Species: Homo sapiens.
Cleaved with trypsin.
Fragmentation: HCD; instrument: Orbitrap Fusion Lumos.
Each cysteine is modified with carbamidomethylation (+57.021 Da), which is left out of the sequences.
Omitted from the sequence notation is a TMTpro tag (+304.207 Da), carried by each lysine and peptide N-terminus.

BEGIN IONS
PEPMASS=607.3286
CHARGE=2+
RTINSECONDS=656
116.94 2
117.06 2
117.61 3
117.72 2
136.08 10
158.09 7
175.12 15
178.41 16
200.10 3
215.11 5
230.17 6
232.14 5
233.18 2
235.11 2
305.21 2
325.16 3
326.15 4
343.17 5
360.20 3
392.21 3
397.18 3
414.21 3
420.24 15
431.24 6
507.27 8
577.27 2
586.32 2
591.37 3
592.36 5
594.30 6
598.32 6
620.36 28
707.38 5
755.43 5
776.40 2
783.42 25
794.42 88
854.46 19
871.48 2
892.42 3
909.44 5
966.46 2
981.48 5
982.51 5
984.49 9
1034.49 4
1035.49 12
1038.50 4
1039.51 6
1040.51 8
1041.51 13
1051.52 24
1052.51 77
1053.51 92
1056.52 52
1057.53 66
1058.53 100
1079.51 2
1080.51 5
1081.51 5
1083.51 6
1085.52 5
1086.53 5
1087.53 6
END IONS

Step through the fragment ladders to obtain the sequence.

The precursor at m/z 607.3286, charge 2+, has a neutral mass of 1212.643 Da.

y-ion ladder, read starting at the C-terminus, from H2O plus a proton (19.018):
y1 175.12: +156.10 = R
y2 232.14: +57.02 = G
y3 360.20: +128.06 = Q
y4 431.24: +71.04 = A
y5 594.30: +163.06 = Y
y6 707.38: +113.08 = L/I
y7 794.42: +87.04 = S
Remaining mass between the last y ion and MH+: 419.23 = D with the terminal +304.21

b fragments, read from the N-terminus, starting with one proton (1.007):
b1 420.24: +419.23 = D with the terminal +304.21
b2 507.27: +87.03 = S
b3 620.36: +113.09 = L/I
b4 783.42: +163.06 = Y
b5 854.46: +71.04 = A
b6 982.51: +128.05 = Q
Last b ion to whole peptide (MH+, less water): 213.13 = a gap that fits G + R, or N + V (order open)

The peptide DSLYAQGR is the match, with a theoretical mass of 1212.642 Da. Caveat: nothing in these steps tells L from I.

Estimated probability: 0.99
Matched peaks: 794.42 [y7]; 620.36 [b3]; 783.42 [b4]; 854.46 [b5]; 175.12 [y1]; 420.24 [b1]; 136.08 [immonium Y]; 507.27 [b2]; 158.09 [y1-17]; 594.30 [y5]; 431.24 [y4]; 598.32 [precursor-18^2]; 982.51 [b6]; 343.17 [y3-17]; 215.11 [y2-17]; 707.38 [y6]; 755.43 [a4]; 592.36 [a3]; 232.14 [y2]; 414.21 [y4-17]; 360.20 [y3]; 577.27 [y5-17]; 305.21 [tag ion]; 776.40 [y7-18]